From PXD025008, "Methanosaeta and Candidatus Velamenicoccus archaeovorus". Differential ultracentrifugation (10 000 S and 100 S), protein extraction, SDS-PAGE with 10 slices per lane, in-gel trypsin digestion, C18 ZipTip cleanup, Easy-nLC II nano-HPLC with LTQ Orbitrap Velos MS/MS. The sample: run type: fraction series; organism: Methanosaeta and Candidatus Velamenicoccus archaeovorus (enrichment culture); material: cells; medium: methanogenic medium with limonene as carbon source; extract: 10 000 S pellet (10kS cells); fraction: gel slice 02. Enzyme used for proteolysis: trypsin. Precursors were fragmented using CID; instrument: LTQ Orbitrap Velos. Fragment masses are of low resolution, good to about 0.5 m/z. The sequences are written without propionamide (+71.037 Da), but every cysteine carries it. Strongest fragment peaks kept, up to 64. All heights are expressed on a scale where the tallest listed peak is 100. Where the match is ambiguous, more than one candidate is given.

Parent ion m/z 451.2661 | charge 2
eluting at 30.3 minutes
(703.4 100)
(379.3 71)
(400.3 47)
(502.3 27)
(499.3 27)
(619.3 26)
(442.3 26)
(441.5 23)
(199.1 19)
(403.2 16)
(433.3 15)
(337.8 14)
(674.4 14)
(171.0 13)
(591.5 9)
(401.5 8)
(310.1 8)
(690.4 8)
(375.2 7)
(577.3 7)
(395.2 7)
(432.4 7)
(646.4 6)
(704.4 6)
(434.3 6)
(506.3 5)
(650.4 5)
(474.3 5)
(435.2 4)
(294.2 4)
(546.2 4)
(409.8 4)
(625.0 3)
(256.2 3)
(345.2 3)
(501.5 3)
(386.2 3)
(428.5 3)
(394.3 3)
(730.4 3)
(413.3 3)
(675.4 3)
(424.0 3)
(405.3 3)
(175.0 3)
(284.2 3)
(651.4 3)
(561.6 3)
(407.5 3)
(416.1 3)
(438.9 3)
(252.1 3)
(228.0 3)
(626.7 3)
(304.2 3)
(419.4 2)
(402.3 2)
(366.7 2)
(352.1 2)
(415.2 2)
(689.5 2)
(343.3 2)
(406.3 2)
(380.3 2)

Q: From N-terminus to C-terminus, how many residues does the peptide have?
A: Residues: 9.

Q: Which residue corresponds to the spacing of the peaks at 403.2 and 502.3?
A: Observed 99.1, residue mass 99.1, matched to valine (V).

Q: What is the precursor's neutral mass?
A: The m/z less the proton mass (1.00728), all multiplied by 2, is 900.518 Da.

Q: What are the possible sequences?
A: VVGFVPAGR
Match confidence: 99%

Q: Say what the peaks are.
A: a_2 171.0; y_1 175.0; b_2 199.1; b_3 256.2; y_4 400.3; y_4+i 401.5; b_4 403.2; parent-H2O(2+) 442.3; y_5 499.3; b_5 502.3; y_6 646.4; y_7 703.4; y_7+i 704.4

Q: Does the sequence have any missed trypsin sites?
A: None present.

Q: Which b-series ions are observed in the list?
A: b2, b3, b4 and b5.

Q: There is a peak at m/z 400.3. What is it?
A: Ion: y_4. m/z: 400.3. Corresponds to the last 4 residues (PAGR), charge 1+.